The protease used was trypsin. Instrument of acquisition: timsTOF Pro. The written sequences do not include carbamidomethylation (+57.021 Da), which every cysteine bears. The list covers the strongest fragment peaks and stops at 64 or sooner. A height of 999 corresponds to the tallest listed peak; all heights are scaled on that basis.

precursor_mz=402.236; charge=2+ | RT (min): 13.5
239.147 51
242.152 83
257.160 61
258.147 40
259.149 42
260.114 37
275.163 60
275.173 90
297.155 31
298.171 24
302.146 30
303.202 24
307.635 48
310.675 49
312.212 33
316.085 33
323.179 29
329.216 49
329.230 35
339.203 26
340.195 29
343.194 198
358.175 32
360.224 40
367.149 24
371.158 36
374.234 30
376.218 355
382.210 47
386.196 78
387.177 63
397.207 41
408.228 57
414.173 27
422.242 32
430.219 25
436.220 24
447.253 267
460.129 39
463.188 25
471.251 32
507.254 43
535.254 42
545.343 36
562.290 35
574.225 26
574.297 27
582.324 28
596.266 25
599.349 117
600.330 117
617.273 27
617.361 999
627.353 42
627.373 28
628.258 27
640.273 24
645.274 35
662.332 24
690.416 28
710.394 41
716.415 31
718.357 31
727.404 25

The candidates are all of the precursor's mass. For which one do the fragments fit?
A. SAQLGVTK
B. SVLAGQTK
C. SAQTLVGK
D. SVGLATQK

D fits best.

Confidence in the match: 90%
Fragment assignments:
  617.361 y6
  376.218 y3
  447.253 y4
  599.349 y6-H2O
  600.330 y6-NH3
  275.173 y2
  242.152 internal GLA
  257.160 y2-H2O
  258.147 y2-NH3
  339.203 b4-H2O